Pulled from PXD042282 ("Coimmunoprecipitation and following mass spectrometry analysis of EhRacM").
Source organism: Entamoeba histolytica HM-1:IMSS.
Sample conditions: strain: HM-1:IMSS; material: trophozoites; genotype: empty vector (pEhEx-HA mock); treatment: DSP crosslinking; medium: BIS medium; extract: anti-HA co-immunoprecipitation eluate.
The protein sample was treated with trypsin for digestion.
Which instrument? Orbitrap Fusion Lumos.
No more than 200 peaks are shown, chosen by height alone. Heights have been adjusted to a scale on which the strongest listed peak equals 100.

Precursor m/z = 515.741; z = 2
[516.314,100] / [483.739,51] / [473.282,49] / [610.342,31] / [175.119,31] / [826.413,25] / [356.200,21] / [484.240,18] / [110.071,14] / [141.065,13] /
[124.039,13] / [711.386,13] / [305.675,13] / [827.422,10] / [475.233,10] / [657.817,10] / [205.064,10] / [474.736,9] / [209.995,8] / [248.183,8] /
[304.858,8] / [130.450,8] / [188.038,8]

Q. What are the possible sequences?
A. GM[+15.9949]DTHGIQR
Match probability: 99%

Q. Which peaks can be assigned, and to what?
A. 110.071 imm H, 141.065 b2-CH4SO, 175.119 y1, 205.064 b2, 305.675 y5^2+, 356.200 y6^2+, 473.282 y4, 483.739 parent-CH4SO^2+, 484.240 parent-CH4SO^2+ M+1, 610.342 y5, 711.386 y6, 826.413 y7, 827.422 y7 M+1

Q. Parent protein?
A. Malate dehydrogenase, putative (EHI_092450, C4LV07), residues 46 to 54 (not unique: other genes encoding it, 1).

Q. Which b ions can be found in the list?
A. b2.

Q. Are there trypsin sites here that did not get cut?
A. The peptide contains none.